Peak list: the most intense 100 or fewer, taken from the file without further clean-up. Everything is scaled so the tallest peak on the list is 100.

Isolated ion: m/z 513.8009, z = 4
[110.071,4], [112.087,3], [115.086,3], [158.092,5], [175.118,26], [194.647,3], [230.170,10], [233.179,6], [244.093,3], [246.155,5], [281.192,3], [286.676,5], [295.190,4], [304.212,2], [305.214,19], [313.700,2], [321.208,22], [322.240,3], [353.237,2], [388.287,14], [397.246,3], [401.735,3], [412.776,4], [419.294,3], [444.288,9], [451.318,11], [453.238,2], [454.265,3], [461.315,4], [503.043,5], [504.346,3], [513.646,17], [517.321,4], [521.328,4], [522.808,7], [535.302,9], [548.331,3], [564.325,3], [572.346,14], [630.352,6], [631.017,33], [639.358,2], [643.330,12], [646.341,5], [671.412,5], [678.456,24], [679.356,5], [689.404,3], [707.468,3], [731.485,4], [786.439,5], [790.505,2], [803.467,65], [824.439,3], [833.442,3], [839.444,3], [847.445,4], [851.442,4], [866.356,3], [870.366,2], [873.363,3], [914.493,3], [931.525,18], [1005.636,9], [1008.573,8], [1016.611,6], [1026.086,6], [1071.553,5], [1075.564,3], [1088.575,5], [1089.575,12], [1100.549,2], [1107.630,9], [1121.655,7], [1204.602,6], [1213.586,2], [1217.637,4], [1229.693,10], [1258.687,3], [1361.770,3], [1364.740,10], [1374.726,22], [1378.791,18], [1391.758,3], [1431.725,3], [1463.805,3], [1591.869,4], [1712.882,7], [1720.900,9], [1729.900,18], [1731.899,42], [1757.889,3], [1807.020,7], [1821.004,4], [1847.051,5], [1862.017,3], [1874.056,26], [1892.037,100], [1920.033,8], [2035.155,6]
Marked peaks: 175.118 -> y1; 246.155 -> y2; 678.456 -> y3; 397.246 -> y4^2; 454.265 -> y5^2; 1008.573 -> y6; 1121.655 -> y7; 1364.740 -> y9; 1463.805 -> y10; 1591.869 -> y11; 461.315 -> b1; 295.190 -> b2^2; 803.467 -> b4; 931.525 -> b5; 522.808 -> b6^2; 630.352 -> b8^2; 1374.726 -> b9; 1807.020 -> b10; 158.092 -> y1-NH3; 572.346 -> b2-NH3; 286.676 -> b2-NH3^2; 671.412 -> b3-NH3; 786.439 -> b4-NH3; 914.493 -> b5-NH3; 564.325 -> b7-H2O^2; 679.356 -> b9-NH3^2; 112.087 -> R-NH3 immonium; 305.214 -> whole tag
Top candidate: (tmtpro)-RQVDQLTNDK(tmtpro)AR (99%)
Molecular formula: C74[13C]14H152N24[15N]4O27 | Matched intensity: 34% | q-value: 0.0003 | Protein match: Vimentin (Vim, P20152) | Organism: Mus musculus | Precursor neutral mass: 2051.174 Da

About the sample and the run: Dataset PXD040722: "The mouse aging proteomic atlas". Taxonomy: Mus musculus. Experimental condition: strain: C57BL/6J; genotype: wild type; mixed in run: ages 6, 15, 24 and 30 months. The proteins had been digested by trypsin. Instrument for these spectra: Orbitrap Fusion Lumos.